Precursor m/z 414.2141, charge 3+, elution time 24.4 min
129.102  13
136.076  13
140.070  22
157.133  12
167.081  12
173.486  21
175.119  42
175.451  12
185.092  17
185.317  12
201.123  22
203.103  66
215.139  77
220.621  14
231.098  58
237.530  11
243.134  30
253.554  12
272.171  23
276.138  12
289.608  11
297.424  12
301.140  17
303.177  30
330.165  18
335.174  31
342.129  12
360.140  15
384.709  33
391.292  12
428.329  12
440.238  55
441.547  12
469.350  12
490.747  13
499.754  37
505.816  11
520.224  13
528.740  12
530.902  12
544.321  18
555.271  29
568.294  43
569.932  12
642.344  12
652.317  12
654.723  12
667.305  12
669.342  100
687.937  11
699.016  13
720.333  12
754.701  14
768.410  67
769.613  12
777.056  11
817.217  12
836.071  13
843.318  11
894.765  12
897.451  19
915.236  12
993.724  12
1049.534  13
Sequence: LETEVTQHGAR, near certain
Chemical formula: C51H85N17O19 | Explained intensity: 61% | From protein: tRNA (guanine(37)-N1)-methyltransferase (CHLRE_16g672041v5, A0A2K3CU03) | Residues: 199-209 | Observed mass: 1239.620 Da | Order not fixed by the main ion series: L1-E2, G9-A10
Peak assignments: 175.119 [y1]; 201.123 [int. VT]; 203.103 [int. ET-CO]; 215.139 [a2]; 220.621 [y4++]; 231.098 [int. ET]; 243.134 [b2]; 276.138 [y5-NH3++]; 303.177 [y3]; 330.165 [int. TEV]; 335.174 [y6++]; 342.129 [int. ETE-H2O]; 360.140 [int. ETE]; 384.709 [y7++]; 440.238 [y4]; 490.747 [y9-H2O++]; 499.754 [y9++]; 555.271 [y10-H2O++]; 568.294 [y5]; 652.317 [y6-NH3]; 669.342 [y6]; 768.410 [y7]; 897.451 [y8]

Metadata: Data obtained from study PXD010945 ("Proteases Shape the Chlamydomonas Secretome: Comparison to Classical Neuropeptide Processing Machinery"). The specimen is from Chlamydomonas reinhardtii. Experimental condition: material: soluble secretome of mating gametes; extract: SDS-PAGE gel slice, tryptic digest. Proteins were subjected to digestion with trypsin. Acquired on Orbitrap Fusion.